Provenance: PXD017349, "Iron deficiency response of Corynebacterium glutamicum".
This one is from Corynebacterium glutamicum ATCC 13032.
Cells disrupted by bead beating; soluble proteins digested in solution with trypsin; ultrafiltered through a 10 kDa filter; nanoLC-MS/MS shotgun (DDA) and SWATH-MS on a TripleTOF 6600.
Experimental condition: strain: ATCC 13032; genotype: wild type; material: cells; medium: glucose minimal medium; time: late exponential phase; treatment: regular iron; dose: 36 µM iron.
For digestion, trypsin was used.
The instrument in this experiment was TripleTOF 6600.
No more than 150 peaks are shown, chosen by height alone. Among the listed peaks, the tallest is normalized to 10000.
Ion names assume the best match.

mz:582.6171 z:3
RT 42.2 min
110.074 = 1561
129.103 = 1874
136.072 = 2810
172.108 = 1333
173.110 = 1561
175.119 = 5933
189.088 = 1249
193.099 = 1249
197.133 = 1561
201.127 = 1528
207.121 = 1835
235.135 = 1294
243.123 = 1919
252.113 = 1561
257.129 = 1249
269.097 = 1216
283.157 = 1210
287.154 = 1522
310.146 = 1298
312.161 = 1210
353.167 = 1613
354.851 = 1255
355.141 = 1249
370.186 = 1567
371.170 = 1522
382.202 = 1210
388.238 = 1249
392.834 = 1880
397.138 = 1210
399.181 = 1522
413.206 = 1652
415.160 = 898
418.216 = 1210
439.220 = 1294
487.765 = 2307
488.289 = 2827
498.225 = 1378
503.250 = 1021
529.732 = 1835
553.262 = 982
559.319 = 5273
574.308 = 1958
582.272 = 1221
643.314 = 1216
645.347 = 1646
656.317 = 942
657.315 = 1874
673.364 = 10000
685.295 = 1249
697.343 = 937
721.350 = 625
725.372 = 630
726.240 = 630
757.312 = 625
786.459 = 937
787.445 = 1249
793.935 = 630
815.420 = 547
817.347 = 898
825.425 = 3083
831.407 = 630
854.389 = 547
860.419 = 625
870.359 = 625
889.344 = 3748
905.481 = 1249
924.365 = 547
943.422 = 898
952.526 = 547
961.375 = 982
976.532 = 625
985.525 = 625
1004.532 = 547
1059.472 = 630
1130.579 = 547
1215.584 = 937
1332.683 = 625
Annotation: {"673.364": "y6", "175.119": "y1", "559.319": "y5", "889.344": "b8", "488.289": "y4", "1130.579": "y11"}
Top hit: KDDQEGTDAINAALER (confidence 0.90)
Elemental formula: C70H116N22O30
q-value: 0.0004
Species: Corynebacterium glutamicum